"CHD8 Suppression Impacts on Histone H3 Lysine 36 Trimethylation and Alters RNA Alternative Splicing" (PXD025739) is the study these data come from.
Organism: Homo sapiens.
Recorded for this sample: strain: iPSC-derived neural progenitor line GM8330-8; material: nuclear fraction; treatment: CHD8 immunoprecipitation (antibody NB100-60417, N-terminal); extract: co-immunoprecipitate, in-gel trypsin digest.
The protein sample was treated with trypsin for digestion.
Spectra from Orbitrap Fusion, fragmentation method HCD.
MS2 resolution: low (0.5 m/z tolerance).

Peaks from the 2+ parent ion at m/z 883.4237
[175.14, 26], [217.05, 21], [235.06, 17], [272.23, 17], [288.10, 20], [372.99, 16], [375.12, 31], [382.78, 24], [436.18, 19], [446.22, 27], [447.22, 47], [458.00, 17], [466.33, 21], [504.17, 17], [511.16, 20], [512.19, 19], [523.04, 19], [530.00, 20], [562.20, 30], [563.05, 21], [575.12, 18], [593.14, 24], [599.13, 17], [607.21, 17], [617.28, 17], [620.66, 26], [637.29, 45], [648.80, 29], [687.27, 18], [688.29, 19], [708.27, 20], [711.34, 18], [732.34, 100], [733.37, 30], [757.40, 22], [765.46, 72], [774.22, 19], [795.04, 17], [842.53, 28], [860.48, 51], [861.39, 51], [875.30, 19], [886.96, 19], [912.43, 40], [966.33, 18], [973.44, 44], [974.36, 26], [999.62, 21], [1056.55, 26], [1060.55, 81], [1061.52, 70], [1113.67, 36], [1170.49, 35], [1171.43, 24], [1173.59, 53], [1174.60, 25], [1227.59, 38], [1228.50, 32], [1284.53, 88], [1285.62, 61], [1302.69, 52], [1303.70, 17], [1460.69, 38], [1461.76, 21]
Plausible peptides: {"ASM[Oxidation]SAELSIQGLDSANR": "high, 99%"}
Formula: C70H120N22O29S
Monoisotopic mass: 1764.8312 Da
Precursor error: +0.9 ppm
Share of listed intensity explained: 41%
Cleavages seen: 11 of 16
From protein: Myosin light chain kinase, smooth muscle (MYLK, Q15746)
Precursor neutral mass: 1764.833 Da
Order taken from the database: A1-M3, G11-L12, S14-N16
Ions assigned:
[175.14, 26] [y1], [217.05, 21] [none], [235.06, 17] [none], [272.23, 17] [none], [288.10, 20] [b3-18], [372.99, 16] [none], [375.12, 31] [b4-18], [382.78, 24] [none], [436.18, 19] [a5], [446.22, 27] [b5-18], [447.22, 47] [y4], [458.00, 17] [none], [466.33, 21] [none], [504.17, 17] [none], [511.16, 20] [none], [512.19, 19] [none], [523.04, 19] [none], [530.00, 20] [none], [562.20, 30] [y5], [563.05, 21] [none], [575.12, 18] [b6-18], [593.14, 24] [b6], [599.13, 17] [none], [607.21, 17] [none], [617.28, 17] [none], [620.66, 26] [none], [637.29, 45] [none], [648.80, 29] [none], [687.27, 18] [y13^2+], [688.29, 19] [b7-18], [708.27, 20] [none], [711.34, 18] [none], [732.34, 100] [y7], [733.37, 30] [y7 isotope], [757.40, 22] [none], [765.46, 72] [none], [774.22, 19] [none], [795.04, 17] [none], [842.53, 28] [none], [860.48, 51] [y8], [861.39, 51] [none], [875.30, 19] [none], [886.96, 19] [none], [912.43, 40] [none], [966.33, 18] [none], [973.44, 44] [y9], [974.36, 26] [y9 isotope], [999.62, 21] [none], [1056.55, 26] [none], [1060.55, 81] [y10], [1061.52, 70] [none], [1113.67, 36] [none], [1170.49, 35] [none], [1171.43, 24] [none], [1173.59, 53] [y11], [1174.60, 25] [y11 isotope], [1227.59, 38] [none], [1228.50, 32] [none], [1284.53, 88] [none], [1285.62, 61] [none], [1302.69, 52] [y12], [1303.70, 17] [y12 isotope], [1460.69, 38] [y14], [1461.76, 21] [y14 isotope]